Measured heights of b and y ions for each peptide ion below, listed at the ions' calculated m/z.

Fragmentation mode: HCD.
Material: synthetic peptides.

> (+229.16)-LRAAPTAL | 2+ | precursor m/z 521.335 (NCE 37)
132.102 402 y1
203.139 428 y2
304.187 52 y3
321.218 337 b4(2+)
343.254 52 b1
369.745 337 b5(2+)
401.239 260 y4
420.269 999 b6(2+)
455.787 739 b7(2+)
472.277 39 y5
570.393 65 b3
641.430 208 b4
699.415 65 y7
839.530 260 b6
910.567 143 b7

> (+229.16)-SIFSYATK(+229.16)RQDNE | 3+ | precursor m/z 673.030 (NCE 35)
148.060 166 y1
262.103 111 y2
317.202 555 b1
430.286 500 b2
577.355 389 b3
595.820 55 y8(2+)
664.387 999 b4
678.900 389 b8(2+)
720.868 222 y10(2+)
794.402 222 y11(2+)
827.450 278 b5
850.944 166 y12(2+)
898.487 166 b6
1190.633 111 y8

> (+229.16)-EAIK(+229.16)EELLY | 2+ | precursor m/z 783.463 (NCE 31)
182.081 10 y1
295.165 30 y2
359.213 80 b1
430.250 60 b2
450.800 60 b4(2+)
515.321 120 b5(2+)
543.334 60 b3
579.842 609 b6(2+)
636.384 929 b7(2+)
692.926 999 b8(2+)
900.592 10 b4
1023.592 60 y6
1029.635 10 b5
1136.676 30 y7
1158.677 30 b6
1207.714 70 y8
1271.761 20 b7

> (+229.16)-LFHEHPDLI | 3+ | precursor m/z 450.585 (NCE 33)
132.102 160 y1
245.186 30 y2
314.194 30 b3(2+)
343.254 50 b1
378.716 60 b4(2+)
447.245 480 b5(2+)
457.266 10 y4
490.323 90 b2
495.772 30 b6(2+)
553.285 999 b7(2+)
609.827 60 b8(2+)
627.382 90 b3
756.424 230 b4
893.483 70 b5

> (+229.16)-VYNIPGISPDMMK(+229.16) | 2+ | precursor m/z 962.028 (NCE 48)
329.239 999 b1
376.276 230 y1
492.302 519 b2
507.316 80 y2
606.345 519 b3
638.357 100 y3
719.429 50 b4
753.384 20 y4
850.436 40 y5
873.503 10 b6
937.468 20 y6

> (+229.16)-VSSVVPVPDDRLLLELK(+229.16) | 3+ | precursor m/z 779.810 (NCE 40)
329.239 539 b1
366.247 40 y4(2+)
376.276 819 y1
416.271 190 b2
489.360 390 y2
503.303 500 b3
557.381 529 y7(2+)
602.371 929 b4
614.895 939 y8(2+)
618.402 270 y3
690.888 100 b11(2+)
701.440 999 b5
720.935 130 y10(2+)
731.486 260 y4
770.469 110 y11(2+)
798.492 70 b6
818.995 270 y12(2+)
844.570 170 y5
868.530 140 y13(2+)
897.561 220 b7
925.035 50 b15(2+)
957.655 230 y6
961.580 70 y15(2+)
1005.096 160 y16(2+)
1109.640 140 b9
1228.783 100 y8
1440.862 50 y10
1636.984 150 y12
1736.052 40 y13